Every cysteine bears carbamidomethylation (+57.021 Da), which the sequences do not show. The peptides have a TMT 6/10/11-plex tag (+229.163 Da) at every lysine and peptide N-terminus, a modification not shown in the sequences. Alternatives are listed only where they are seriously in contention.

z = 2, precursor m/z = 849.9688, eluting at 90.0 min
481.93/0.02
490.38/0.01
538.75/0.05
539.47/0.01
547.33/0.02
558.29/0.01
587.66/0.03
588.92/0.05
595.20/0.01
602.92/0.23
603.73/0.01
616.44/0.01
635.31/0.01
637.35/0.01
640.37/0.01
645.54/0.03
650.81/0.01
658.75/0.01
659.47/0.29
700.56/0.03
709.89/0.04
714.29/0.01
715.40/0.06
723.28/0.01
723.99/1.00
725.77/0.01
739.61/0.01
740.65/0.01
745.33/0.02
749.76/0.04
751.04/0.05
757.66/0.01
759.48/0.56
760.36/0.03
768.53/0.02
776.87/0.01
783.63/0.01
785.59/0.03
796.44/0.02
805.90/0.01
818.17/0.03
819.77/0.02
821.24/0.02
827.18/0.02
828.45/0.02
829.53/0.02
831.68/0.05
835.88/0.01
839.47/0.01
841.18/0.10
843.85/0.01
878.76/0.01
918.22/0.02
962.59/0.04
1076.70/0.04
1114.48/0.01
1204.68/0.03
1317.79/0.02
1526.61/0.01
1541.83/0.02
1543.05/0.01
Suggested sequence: KLMMNQLEAY - 0.99
Mods: only the fixed ones
Theoretical neutral mass: 1697.9250 Da
Mass error: -1.2 ppm
Backbone bonds with an ion: 9 of 9
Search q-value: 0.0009
Species: Homo sapiens
Neutral mass: 1697.923 Da
Order not fixed by the main ion series: none
Annotation:
| m/z | ion |
|---|---|
| 587.66 | b1 |
| 700.56 | b2 |
| 831.68 | b3 |
| 962.59 | b4 |
| 1076.70 | b5 |
| 1204.68 | b6 |
| 602.92 | b6^2 |
| 1317.79 | b7 |
| 659.47 | b7^2 |
| 723.99 | b8^2 |
| 759.48 | b9^2 |
| 841.18 | precursor-H2O^2 |

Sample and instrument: The specimen is from Homo sapiens. Sample conditions: fraction: 2. Proteolysis was carried out with trypsin. Acquired on Orbitrap Fusion Lumos with CID. The fragment scans are low resolution (about ±0.5 m/z).